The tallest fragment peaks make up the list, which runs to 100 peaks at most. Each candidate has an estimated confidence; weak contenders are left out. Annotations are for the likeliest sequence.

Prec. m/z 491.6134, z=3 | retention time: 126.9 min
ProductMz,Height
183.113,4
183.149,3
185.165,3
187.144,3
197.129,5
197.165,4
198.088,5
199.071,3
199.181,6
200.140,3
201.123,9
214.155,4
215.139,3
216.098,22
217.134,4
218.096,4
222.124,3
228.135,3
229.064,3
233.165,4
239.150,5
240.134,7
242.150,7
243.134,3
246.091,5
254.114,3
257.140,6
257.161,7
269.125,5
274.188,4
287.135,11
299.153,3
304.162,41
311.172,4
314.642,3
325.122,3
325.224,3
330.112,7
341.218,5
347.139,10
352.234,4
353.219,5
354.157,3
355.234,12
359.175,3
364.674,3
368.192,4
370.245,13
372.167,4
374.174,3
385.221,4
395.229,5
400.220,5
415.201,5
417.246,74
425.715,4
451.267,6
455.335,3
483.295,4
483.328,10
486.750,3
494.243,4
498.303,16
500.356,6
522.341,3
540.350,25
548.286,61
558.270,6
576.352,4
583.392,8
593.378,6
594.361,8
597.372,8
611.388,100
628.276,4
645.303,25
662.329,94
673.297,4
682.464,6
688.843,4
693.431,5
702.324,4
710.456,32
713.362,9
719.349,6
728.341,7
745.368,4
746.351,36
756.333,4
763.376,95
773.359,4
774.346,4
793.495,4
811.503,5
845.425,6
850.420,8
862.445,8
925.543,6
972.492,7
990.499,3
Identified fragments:
183.113 int(VT-H2O)
198.088 int(TN-H2O)
201.123 int(VT)
214.155 int(QL-CO)
215.139 int(IE-CO)
216.098 int(TN)
218.096 int(NM-CO)
228.135 int(GAV)
233.165 b4-H2O++
239.150 b2-H2O
240.134 b2-NH3
242.150 int(QL)
243.134 int(IE)
246.091 int(NM)
257.161 b2
287.135 y2-NH3
304.162 y2
341.218 int(IGAV)
347.139 int(TNM)
352.234 b3-H2O
353.219 b3-NH3
355.234 int(QLI)
359.175 int(NMI)
370.245 b3
374.174 int(MIE)
400.220 y3-NH3
417.246 y3
455.335 a4
483.328 b4
486.750 y9-H2O++
522.341 b5-H2O
540.350 b5
548.286 y4
583.392 a6
593.378 b6-H2O
594.361 b6-NH3
611.388 b6
645.303 y5-NH3
662.329 y5
682.464 a7
693.431 b7-NH3
710.456 b7
745.368 y6-H2O
746.351 y6-NH3
763.376 y6
793.495 b8-H2O
811.503 b8
845.425 y7-NH3
862.445 y7
925.543 b9
972.492 y9-H2O
990.499 y9
Proposed peptide: KQLIGAVTNMIER
Conf.: 0.99
Competing matches: none in contention
Modifications: none; Elemental formula: C63H113N19O19S; Calculated monoisotopic mass: 1471.8181 Da; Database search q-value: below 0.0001; From protein: Nucleoside diphosphate kinase (ndk, Q8KAZ6); Measured neutral mass: 1471.818 Da; Order taken from the database: K1-Q2, E12-R13

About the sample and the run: This sample is of Chlorobaculum tepidum TLS origin. Protein digestion was performed with trypsin. Precursor fragmentation: HCD.